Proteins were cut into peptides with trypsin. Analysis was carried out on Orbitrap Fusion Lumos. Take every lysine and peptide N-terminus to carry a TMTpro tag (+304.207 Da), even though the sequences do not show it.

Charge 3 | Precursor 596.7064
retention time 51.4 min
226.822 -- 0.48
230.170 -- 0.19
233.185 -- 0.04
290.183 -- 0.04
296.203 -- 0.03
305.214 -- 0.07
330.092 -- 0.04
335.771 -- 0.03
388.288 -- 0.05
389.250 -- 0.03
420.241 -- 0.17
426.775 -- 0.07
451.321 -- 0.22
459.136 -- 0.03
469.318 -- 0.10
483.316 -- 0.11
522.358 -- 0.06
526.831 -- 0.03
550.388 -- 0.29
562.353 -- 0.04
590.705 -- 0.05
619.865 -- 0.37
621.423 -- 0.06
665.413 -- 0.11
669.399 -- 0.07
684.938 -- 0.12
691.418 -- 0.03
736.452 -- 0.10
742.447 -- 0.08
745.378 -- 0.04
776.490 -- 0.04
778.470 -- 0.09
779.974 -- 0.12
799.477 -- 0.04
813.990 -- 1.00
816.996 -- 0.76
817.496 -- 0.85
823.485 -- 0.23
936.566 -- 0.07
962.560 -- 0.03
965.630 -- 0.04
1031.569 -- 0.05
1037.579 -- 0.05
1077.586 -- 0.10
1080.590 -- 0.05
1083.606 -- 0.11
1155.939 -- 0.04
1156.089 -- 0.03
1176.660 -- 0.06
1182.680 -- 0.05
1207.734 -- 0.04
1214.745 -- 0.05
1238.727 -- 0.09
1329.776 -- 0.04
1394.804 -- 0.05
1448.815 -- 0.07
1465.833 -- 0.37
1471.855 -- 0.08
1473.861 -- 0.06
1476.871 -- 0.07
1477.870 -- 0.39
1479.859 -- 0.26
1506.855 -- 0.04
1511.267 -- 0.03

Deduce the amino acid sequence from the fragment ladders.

Neutral precursor mass: 1787.097 Da, from m/z 596.7064 at charge 3+.

y series (read from the C-terminus; start 19.018, water plus a proton):
y1 451.321: +432.303 = K(+304.21)
y2 550.388: +99.067 = V
y3 665.413: +115.025 = D
y4 736.452: +71.039 = A
y5 823.485: +87.033 = S
y6 936.566: +113.081 = L/I
Spacing between the final y ion and MH+: 851.54 = a mass that would fit D + K(+304.21), after taking off the terminal +304.21

b series (read from the N-terminus; start 1.007, a proton):
b1 420.241: +419.234 = D with the terminal +304.21
b3 965.630: +545.389 = a mass that would fit K(+304.21) + L/I
b(n) 1238.727: +273.097 = a mass that would fit S + W
Step from the last b ion to MH+ less water: 531.37 = a mass that would fit K(+304.21) + V

The complement of y 936.566 lies 432.30 from b 420.241: K(+304.21)

Calculated mass 1787.097 Da; matched peptide DKISADVK. The masses do not tell L from I, so that choice is not read from the ladders.

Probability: 99%
Peaks accounted for: tag ion (305.214), b1 (420.241), b2²⁺ (426.775), y1 (451.321), b3²⁺ (483.316), b4²⁺ (526.831), y2 (550.388), b5²⁺ (562.353), p-H2O³⁺ (590.705), b6²⁺ (619.865), y3 (665.413), b7²⁺ (669.399), y7²⁺ (684.938), y4 (736.452), y5 (823.485), y6 (936.566), b3 (965.630), b6 (1238.727)